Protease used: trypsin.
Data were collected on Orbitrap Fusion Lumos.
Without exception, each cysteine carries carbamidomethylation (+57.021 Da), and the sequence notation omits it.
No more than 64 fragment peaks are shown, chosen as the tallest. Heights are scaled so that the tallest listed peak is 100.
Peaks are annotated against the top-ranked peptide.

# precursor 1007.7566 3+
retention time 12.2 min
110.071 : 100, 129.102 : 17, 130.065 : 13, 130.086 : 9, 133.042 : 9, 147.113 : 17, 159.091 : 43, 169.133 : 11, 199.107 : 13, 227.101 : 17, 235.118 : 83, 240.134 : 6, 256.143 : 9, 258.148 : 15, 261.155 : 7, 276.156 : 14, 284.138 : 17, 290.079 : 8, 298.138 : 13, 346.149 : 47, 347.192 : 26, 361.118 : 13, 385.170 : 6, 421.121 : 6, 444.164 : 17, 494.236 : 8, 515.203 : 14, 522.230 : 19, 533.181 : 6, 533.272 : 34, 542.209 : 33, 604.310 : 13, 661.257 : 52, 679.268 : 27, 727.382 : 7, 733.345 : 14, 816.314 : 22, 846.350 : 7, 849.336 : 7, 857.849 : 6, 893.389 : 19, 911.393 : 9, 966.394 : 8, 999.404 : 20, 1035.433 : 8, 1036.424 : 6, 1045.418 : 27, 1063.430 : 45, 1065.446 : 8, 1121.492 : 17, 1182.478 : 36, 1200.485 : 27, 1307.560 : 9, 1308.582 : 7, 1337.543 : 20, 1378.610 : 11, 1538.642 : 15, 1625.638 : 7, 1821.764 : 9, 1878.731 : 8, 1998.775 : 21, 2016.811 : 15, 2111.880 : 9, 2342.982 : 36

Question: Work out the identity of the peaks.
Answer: 110.071: imm. H, 129.102: y1-H2O, 130.086: y1-NH3, 133.042: imm. C(cam), 147.113: y1, 159.091: imm. W, 199.107: PE-CO internal, 227.101: PE internal, 235.118: b2, 256.143: PW-CO internal, 258.148: y2-H2O, 276.156: y2, 284.138: PW internal, 290.079: CE internal, 298.138: PEA internal, 346.149: b3-H2O, 347.192: y3, 361.118: CEA internal, 385.170: PSAE internal, 515.203: PWCA internal, 522.230: PSAEH internal, 533.181: CAWD internal, 533.272: y4, 542.209: PEAED internal, 604.310: y5, 661.257: b6-H2O, 679.268: b6, 733.345: y6, 816.314: PWCAWD internal, 857.849: b15²⁺, 893.389: y7, 911.393: y14²⁺, 999.404: b17-H2O²⁺, 1035.433: y16-H2O²⁺, 1045.418: b10-H2O, 1063.430: b10, 1121.492: y9, 1182.478: b11-H2O, 1200.485: b11, 1307.560: y10, 1378.610: y11, 1538.642: y12, 1625.638: b14-H2O, 1821.764: y14, 2342.982: y19

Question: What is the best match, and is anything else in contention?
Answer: HPEAEDPSAEHPWCAWDICEAWAEK [confident]